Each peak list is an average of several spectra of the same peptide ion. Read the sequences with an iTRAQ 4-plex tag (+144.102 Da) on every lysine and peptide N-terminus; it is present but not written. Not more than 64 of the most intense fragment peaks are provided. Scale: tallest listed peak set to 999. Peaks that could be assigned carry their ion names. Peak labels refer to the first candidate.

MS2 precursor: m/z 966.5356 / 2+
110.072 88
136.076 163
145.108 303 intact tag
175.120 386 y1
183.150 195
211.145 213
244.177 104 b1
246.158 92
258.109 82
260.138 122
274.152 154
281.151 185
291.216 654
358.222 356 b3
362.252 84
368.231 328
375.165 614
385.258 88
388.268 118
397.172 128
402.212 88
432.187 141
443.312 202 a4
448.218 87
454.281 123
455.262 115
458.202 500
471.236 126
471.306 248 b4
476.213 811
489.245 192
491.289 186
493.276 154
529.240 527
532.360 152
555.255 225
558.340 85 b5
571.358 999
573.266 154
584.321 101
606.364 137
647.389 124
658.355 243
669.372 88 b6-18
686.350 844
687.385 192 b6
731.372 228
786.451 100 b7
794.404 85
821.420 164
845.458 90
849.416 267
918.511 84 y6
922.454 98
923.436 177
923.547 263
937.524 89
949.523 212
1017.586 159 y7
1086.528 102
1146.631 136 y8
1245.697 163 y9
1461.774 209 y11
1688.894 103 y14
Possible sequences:
1. VGGISEVEVNEIKDR [almost certain]
Monoisotopic mass: 1931.0567 Da | Matched intensity: 21% | Order not shown by the fragments: N10-D14

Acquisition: The specimen is from Plasmodium falciparum. Fragmentation used: HCD.